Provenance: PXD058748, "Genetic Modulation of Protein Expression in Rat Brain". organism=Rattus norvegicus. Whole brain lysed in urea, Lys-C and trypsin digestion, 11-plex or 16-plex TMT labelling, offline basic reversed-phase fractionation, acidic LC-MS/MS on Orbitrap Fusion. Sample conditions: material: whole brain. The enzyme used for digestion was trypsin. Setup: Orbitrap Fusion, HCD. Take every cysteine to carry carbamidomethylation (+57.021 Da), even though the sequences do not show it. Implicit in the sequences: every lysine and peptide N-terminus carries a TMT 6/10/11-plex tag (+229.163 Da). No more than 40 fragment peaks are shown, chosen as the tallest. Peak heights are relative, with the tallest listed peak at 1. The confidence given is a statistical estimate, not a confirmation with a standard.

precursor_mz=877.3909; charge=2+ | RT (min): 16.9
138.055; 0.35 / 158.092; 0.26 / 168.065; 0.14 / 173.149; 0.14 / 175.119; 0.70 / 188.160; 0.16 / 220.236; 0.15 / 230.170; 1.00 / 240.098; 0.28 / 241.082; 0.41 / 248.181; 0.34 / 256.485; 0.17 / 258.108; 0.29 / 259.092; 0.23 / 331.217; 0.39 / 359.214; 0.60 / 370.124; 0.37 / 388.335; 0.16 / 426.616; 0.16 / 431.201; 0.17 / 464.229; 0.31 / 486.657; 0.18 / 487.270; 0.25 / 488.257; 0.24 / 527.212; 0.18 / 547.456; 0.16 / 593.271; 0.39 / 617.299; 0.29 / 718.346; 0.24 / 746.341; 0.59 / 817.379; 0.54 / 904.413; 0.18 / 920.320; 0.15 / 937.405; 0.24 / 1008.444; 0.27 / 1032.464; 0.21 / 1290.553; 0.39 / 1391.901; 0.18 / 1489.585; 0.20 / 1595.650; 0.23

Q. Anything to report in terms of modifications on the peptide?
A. No modification to report.

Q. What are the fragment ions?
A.
175.119 y1 +R
464.229 y4 +MAS
593.271 y5 +E
937.405 y8 +SQE
1008.444 y9 +A
359.214 b1 +E
488.257 b2 +E
617.299 b3 +E
746.341 b4 +E
817.379 b5 +A
904.413 b6 +S
1032.464 b7 +Q
1290.553 b9 +EE
158.092 y1-NH3
331.217 a1
718.346 a4
240.098 int. QE-H2O
241.082 int. EE-H2O
258.108 int. QE
259.092 int. EE
230.170 whole tag

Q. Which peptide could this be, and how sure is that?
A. {"EEEEASQEEMASR": "99%"}

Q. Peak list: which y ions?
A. y1, y4, y5, y8 and y9.